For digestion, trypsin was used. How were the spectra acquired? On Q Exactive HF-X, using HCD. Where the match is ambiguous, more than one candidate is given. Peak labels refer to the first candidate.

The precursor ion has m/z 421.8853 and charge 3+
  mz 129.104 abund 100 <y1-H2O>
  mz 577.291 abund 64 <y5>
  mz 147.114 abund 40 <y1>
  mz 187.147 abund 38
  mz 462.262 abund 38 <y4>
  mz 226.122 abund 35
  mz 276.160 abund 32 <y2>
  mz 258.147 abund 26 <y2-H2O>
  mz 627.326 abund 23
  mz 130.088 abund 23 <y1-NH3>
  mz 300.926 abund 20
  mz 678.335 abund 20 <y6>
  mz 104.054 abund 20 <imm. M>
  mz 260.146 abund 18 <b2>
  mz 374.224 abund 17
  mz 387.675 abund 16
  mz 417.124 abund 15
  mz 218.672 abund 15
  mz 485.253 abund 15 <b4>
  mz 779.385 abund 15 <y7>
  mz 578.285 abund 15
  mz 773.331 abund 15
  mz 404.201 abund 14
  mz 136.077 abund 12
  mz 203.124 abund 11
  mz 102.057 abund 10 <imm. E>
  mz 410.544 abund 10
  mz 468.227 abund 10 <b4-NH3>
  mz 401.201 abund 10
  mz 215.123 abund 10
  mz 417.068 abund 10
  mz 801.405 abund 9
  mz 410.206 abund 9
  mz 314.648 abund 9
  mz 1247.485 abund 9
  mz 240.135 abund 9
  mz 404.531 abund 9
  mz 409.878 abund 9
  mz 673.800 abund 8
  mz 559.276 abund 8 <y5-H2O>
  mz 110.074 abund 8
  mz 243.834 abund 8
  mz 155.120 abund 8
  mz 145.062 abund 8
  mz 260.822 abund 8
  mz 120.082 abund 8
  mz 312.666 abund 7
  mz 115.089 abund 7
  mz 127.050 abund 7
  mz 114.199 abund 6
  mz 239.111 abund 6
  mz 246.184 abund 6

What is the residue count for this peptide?
It contains 11 residues.

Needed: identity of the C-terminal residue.
Lysine (K)

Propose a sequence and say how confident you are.
KMPQTTDSVEK, 99%